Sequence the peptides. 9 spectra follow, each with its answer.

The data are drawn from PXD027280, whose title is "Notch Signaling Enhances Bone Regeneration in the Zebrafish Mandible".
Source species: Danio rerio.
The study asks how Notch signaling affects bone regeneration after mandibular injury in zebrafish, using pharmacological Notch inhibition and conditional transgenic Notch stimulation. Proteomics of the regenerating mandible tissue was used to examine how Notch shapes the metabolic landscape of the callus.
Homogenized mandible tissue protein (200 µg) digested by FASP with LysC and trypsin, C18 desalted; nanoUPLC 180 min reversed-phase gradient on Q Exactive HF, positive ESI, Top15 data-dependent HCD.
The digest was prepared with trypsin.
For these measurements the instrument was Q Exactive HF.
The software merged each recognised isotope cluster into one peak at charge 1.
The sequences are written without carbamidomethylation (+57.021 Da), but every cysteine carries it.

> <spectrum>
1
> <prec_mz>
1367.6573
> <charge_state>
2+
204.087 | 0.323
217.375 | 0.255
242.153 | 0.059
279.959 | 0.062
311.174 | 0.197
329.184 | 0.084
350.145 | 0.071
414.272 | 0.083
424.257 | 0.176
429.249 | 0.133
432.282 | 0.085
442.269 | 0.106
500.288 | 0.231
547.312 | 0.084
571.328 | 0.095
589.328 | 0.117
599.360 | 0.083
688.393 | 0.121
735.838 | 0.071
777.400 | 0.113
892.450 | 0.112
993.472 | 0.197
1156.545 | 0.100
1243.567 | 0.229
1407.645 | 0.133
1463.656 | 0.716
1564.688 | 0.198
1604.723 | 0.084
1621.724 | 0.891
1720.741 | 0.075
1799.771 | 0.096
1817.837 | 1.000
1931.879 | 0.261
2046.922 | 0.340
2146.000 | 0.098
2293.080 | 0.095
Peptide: AASVLFVDNPVGTGYSYTDTEDALTK, probability 98%
Mass error: -0.8 ppm
Assigned peaks:
  1817.84 y17
  1621.72 y15
  1463.66 y13
  2046.92 y19
  1931.88 y18
  1243.57 y11
  1564.69 y14
  311.17 b4-18
  993.47 y9
  424.26 b5-18
  688.39 b7
  589.33 b6
  777.40 y7
  442.27 b5
  1156.55 y10
  2146.00 y20
  2293.08 y21
  571.33 b6-18
  432.28 y4
  547.31 y5
  329.18 b4
  1604.72 y15-17
  414.27 y4-18

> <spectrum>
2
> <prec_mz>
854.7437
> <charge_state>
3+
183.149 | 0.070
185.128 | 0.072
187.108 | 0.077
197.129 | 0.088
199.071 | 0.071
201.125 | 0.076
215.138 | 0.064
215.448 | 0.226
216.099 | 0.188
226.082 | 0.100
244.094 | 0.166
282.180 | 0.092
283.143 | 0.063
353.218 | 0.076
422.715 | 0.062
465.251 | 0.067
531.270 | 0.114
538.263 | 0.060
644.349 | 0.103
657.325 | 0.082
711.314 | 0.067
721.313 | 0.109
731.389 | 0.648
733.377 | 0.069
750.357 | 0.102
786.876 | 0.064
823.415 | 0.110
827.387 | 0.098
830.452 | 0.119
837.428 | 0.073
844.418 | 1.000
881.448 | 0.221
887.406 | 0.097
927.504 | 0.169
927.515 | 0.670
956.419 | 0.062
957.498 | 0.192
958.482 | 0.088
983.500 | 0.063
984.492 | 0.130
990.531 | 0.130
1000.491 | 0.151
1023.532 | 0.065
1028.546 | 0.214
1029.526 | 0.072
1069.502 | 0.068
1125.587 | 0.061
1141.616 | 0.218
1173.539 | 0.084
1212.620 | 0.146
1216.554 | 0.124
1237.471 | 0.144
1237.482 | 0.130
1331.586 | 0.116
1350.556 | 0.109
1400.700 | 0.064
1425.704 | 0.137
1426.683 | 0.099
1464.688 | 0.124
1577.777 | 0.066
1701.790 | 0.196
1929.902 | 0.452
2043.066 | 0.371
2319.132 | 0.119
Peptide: ESCAENEFAQALAIAIPEESLNR, probability 90%
Mass error: +1.0 ppm
Assigned peaks:
  844.42 y7
  1141.62 y10
  1028.55 y9
  1701.79 b16-17
  957.50 y8
  927.50 y17-18^2
  1237.48 b11
  1350.56 b12
  827.39 y7-17
  282.18 AIP internal
  199.07 b2-18
  422.72 y7^2

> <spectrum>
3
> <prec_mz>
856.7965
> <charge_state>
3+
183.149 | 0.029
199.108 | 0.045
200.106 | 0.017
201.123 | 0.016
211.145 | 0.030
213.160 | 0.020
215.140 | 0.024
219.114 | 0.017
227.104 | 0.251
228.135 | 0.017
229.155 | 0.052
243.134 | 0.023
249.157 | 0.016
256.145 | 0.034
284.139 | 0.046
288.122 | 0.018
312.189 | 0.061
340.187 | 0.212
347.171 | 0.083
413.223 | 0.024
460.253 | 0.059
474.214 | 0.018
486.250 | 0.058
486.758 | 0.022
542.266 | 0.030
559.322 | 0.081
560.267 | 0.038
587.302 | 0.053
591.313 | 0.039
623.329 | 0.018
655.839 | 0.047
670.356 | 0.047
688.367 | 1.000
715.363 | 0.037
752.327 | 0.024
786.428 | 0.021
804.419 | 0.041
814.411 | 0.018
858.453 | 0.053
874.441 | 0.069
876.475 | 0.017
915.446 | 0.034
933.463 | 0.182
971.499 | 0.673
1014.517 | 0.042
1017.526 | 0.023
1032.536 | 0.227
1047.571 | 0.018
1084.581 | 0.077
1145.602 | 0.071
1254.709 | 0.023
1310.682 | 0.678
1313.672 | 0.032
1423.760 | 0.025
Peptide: FAQLVSSAEVLLPELPWPPAFEK, probability 99%
Mass error: +0.0 ppm
Assigned peaks:
  688.37 y6
  1310.68 y11
  971.50 y8
  227.10 PE internal
  1032.54 b10
  340.19 LPE internal
  933.46 b9
  347.17 b3
  559.32 b5
  1084.58 y9
  1145.60 b11
  874.44 y7
  460.25 b4
  486.25 y8^2
  670.36 y6-18
  655.84 y11^2
  284.14 PW internal
  199.11 PE-28 internal
  1014.52 b10-18
  804.42 b8
  591.31 y5
  915.45 b9-18
  256.15 PW-28 internal
  211.15 LP internal
  183.15 LP-28 internal
  1423.76 y12
  215.14 EL-28 internal
  243.13 EL internal
  786.43 b8-18
  213.16 LV internal
  219.11 b2

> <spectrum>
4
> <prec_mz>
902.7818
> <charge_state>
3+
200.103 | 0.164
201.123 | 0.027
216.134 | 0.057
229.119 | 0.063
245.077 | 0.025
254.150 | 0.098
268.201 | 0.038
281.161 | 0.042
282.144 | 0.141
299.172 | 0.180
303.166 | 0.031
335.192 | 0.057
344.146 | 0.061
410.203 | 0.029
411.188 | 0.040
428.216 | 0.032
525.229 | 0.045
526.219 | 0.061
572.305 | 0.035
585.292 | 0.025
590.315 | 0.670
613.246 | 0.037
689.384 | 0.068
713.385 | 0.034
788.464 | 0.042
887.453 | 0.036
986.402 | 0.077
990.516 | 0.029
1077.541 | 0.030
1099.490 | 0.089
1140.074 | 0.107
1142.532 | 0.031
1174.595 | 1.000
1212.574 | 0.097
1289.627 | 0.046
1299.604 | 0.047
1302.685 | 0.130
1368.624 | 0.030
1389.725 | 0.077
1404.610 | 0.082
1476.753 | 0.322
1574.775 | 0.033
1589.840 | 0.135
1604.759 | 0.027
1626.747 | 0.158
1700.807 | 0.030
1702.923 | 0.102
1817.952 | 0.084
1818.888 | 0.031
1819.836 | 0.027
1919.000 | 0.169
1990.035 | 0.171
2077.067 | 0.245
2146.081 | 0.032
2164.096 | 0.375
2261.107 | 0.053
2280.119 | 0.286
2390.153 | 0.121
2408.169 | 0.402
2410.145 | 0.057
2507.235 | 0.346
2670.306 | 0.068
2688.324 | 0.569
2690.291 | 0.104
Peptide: QAVEDSSATDLLSSKPSSDVVPSASTK, probability 99%
Mass error: -0.3 ppm
Assigned peaks:
  1174.60 y12
  590.32 y6
  2408.17 y24
  2164.10 y22
  2507.24 y25
  1476.75 y15
  2077.07 y21
  299.17 b3
  1990.04 y20
  1919.00 y19
  200.10 b2
  282.14 b3-17
  1589.84 y16
  1302.69 y13
  2390.15 y24-18
  1140.07 y23^2
  1702.92 y17
  1212.57 b12-18
  1099.49 b11-18
  1817.95 y18
  1389.73 y14
  986.40 b10-18
  689.38 y7
  229.12 VE internal
  526.22 b5-17
  344.15 VED internal
  216.13 SK internal
  335.19 y3
  2261.11 y23-18
  1299.60 b13-18
  525.23 b5-18
  281.16 b3-18
  411.19 b4-17
  613.25 b6-17
  572.31 y6-18
  428.22 b4
  2146.08 y22-18
  303.17 SSK internal
  1077.54 y11
  990.52 y10
  410.20 b4-18
  201.12 LS internal
  585.29 PSSDVV internal
  245.08 ED internal

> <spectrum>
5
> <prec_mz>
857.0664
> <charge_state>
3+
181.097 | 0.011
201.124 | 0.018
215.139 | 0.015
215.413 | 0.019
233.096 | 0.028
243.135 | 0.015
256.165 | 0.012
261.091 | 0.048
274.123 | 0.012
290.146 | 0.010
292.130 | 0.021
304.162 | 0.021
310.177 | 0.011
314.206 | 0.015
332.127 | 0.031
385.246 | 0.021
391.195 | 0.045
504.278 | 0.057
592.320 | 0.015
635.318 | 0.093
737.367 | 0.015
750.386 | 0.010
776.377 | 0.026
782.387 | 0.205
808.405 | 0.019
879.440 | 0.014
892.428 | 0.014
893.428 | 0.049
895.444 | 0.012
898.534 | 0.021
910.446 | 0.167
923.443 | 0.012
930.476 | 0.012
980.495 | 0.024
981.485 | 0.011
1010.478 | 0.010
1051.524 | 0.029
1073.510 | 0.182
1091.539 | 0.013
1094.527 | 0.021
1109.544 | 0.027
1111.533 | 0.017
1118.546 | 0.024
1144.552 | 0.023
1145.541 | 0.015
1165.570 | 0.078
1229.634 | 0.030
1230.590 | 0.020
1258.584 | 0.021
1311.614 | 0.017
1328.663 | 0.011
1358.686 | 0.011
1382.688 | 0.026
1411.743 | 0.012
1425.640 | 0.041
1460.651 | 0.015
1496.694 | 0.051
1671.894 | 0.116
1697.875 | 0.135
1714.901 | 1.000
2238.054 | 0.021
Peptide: MEAPPHIFSVSDNAYQFMLTDR, probability 99%
Mass error: -0.1 ppm
Assigned peaks:
  782.39 y6
  1073.51 y8
  910.45 y7
  635.32 y5
  504.28 y4
  1496.69 b14
  893.43 y7-17
  261.09 b2
  391.20 y3
  1425.64 b13
  332.13 b3
  233.10 a2
  1109.54 b10
  776.38 b7
  1144.55 y9
  2238.05 y19
  1258.58 y10
  1311.61 b12
  1460.65 y12
  892.43 y7-18
  1091.54 b10-18
  923.44 b8
  1010.48 b9
  290.15 y2

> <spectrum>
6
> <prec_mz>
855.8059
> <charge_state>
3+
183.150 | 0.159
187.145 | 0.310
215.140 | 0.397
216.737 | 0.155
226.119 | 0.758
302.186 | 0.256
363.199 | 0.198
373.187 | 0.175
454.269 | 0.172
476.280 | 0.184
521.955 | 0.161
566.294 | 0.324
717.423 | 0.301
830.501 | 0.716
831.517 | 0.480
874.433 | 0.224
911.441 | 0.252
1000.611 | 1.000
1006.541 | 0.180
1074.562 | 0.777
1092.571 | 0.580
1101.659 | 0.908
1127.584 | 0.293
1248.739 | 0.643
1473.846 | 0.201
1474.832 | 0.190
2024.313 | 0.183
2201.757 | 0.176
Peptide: DLLHSPQTLSPQFTGILQLLTSR, probability 90%
Mass error: -0.1 ppm
Assigned peaks:
  1000.61 y9
  1101.66 y10
  1074.56 b10-18
  226.12 PQ internal
  830.50 y7
  1248.74 y11
  1092.57 b10
  215.14 TL internal
  566.29 b5
  187.15 TL-28 internal
  717.42 y6
  874.43 b8-18
  1473.85 y13
  363.20 y3
  476.28 y4
  373.19 PQF internal

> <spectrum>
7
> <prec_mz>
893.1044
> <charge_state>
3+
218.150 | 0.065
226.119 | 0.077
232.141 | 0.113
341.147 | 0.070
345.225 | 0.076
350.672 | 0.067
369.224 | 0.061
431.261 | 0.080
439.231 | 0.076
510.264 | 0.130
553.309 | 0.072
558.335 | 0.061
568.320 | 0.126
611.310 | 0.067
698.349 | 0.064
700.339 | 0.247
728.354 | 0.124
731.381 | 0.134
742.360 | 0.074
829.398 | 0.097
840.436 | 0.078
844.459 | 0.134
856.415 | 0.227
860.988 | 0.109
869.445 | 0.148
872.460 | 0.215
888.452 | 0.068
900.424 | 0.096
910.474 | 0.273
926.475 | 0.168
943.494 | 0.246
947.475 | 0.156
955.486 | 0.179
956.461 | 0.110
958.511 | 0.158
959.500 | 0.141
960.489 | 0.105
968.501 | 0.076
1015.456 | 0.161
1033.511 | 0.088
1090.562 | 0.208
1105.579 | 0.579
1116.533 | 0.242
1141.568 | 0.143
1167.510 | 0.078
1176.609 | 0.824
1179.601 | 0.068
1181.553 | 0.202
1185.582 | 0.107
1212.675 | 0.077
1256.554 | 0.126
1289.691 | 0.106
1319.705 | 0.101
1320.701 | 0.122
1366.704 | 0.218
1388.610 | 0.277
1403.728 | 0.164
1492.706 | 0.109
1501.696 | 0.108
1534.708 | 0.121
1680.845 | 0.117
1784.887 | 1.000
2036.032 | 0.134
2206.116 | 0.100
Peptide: LSTHATSMADTSANLAFNLYHNVAK, probability 99%
Mass error: -2.0 ppm
Assigned peaks:
  1176.61 y10
  1105.58 y9
  1388.61 b14
  1403.73 y12
  1015.46 b10
  958.51 y8
  731.38 y6
  844.46 y7
  510.26 b5
  1256.55 b13-18
  568.32 y5
  1501.70 b15
  1289.69 y11
  829.40 b8
  900.42 b9
  431.26 y4
  439.23 b4
  611.31 b6
  218.15 y2
  698.35 b7

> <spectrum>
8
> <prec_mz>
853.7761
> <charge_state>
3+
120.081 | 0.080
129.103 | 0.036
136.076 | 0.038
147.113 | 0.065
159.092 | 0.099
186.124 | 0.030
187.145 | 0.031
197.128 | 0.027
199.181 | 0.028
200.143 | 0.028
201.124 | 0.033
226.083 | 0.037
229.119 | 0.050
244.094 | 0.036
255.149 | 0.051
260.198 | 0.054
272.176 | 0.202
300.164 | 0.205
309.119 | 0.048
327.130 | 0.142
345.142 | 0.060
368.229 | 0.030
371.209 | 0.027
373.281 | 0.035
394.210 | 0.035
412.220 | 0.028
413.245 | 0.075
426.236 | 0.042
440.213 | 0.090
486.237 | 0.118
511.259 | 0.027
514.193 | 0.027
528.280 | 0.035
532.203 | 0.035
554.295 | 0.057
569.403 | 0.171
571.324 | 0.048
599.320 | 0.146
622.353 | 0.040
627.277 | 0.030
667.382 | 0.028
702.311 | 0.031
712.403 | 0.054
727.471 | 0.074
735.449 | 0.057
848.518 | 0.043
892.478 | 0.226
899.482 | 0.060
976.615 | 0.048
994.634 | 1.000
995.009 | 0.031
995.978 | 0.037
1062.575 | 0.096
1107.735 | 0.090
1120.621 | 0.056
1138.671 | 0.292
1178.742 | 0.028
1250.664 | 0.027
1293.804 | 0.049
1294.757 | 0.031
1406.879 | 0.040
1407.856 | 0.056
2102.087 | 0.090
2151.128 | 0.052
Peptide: ENTLICYVSGFHPPDITIELLK, probability 90%
Mass error: -1.0 ppm
Assigned peaks:
  1138.67 y10
  327.13 b3-18
  2102.09 y18
  440.21 b4-18
  120.08 imm F
  147.11 y1
  345.14 b3
  260.20 y2
  136.08 imm Y
  226.08 b2-18
  244.09 b2
  129.10 y1-18
  373.28 y3
  187.15 y3^2
  995.01 y17^2

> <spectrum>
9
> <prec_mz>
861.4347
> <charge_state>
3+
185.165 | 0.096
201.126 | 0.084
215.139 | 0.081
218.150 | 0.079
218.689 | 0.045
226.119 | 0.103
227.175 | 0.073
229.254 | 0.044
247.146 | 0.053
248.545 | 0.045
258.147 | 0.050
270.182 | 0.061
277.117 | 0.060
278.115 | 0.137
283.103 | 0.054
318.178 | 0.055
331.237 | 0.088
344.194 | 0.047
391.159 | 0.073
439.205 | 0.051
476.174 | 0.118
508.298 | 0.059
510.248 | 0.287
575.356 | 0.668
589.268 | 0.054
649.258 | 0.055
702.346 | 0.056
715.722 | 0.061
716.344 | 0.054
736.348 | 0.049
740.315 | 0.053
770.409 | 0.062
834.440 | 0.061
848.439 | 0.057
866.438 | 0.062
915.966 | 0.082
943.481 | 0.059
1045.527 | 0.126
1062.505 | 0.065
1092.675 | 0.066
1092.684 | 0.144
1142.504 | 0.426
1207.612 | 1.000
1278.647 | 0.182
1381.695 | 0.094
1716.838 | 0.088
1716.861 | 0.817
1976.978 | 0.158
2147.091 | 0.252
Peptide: TGYNGLFLPGFHAPLFCDPFLAK, probability 90%
Mass error: -0.2 ppm
Assigned peaks:
  1207.61 y10
  1716.86 y15
  575.36 y5
  510.25 PGFHA internal
  2147.09 y19
  1278.65 y11
  1976.98 y17
  278.12 YN internal
  476.17 b5-17
  331.24 y3
  201.13 y2-17
  218.15 y2
  866.44 b8
  848.44 b8-18
  318.18 GLF internal
  589.27 b6-17
  439.21 PGFH internal